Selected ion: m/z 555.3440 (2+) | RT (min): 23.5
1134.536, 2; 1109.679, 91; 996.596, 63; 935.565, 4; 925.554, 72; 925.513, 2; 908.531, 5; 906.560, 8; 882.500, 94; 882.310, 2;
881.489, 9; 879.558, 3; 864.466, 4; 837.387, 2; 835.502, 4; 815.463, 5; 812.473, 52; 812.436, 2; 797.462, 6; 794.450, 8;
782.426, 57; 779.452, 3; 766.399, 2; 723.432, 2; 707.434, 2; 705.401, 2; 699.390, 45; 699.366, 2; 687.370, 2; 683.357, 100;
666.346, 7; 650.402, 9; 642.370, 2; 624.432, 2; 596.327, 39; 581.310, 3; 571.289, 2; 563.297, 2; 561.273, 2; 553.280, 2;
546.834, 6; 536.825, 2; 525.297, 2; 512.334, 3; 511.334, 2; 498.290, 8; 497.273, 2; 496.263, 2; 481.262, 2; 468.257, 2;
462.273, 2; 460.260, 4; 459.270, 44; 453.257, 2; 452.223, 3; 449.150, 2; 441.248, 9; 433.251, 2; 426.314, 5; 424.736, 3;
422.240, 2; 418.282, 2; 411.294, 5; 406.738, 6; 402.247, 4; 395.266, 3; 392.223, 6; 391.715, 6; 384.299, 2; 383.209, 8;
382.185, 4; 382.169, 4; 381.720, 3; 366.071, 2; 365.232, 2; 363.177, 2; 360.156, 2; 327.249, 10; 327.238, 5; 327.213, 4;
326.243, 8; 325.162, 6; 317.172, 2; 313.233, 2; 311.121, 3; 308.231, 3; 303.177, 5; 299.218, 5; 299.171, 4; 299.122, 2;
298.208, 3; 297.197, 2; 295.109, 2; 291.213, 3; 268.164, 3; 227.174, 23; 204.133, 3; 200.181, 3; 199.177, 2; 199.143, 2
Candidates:
1. IAIIGRPNAGK - 0.99
Intensity explained: 37%; Source protein: GTPase Der (der, A0A0H3CA55); Residues: 181-191; Organism: Caulobacter vibrioides
Matched peaks: 204.13 = y2; 298.21 = b3; 327.21 = IGR internal; 406.74 = y8 2+; 411.29 = b4; 546.83 = p-NH3 2+; 624.43 = b6; 642.37 = y6; 699.39 = y7; 812.47 = y8; 835.50 = b8; 906.56 = b9; 908.53 = y9-NH3; 925.55 = y9; 996.60 = y10; 1109.68 = p
Probably mixed in: LIVVSHGVAGR (2+, m/z 554.34): 227.17 = b2; 303.18 = y3; 326.24 = b3; 402.25 = y4; 596.33 = y6; 683.36 = y7; 782.43 = y8; 881.49 = y9

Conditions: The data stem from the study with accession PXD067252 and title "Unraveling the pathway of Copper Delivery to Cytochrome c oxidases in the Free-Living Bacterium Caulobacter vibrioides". Sample organism: Caulobacter vibrioides NA1000. The sample: strain: NA1000; material: whole cells. The enzyme used for digestion was trypsin. For these measurements the instrument was timsTOF Pro.